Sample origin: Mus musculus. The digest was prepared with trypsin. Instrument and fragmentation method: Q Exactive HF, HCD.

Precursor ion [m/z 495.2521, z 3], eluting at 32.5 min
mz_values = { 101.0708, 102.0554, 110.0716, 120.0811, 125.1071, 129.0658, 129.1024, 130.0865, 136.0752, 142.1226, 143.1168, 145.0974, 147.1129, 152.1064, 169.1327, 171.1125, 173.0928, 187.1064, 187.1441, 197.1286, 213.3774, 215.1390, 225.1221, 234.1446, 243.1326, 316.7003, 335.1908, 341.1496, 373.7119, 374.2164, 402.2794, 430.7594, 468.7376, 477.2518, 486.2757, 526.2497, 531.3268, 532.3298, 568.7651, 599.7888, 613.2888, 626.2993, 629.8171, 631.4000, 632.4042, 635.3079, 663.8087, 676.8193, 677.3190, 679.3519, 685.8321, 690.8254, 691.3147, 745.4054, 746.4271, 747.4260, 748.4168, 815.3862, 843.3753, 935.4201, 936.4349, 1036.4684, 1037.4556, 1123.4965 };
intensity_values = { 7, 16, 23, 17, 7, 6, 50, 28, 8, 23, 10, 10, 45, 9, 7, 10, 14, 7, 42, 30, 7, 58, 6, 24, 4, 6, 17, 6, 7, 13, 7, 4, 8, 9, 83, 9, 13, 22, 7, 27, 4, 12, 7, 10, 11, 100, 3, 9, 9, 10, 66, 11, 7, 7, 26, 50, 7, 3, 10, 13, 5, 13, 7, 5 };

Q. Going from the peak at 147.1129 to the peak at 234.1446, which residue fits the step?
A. Spacing 87.0317 -> serine (S), residue mass 87.0320.

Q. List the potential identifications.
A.
  LTAFDRTNTETSK (very high, 99%)

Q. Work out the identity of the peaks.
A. 102.0554 (Imm-E), 120.0811 (Imm-F), 129.1024 (y1-H2O), 130.0865 (y1-NH3), 145.0974 (internal-TA-CO), 147.1129 (y1), 173.0928 (internal-TA), 187.1441 (a2), 197.1286 (b2-H2O), 215.1390 (b2), 234.1446 (y2), 335.1908 (y3), 468.7376 (y8++), 526.2497 (y9++), 599.7888 (y10++), 626.2993 (y11-H2O++), 635.3079 (y11++), 676.8193 (y12-H2O++), 677.3190 (y12-NH3++), 685.8321 (y12++)

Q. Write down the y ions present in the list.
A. y1, y2, y3, y8, y9, y10, y11 and y12.

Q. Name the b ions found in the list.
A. b2.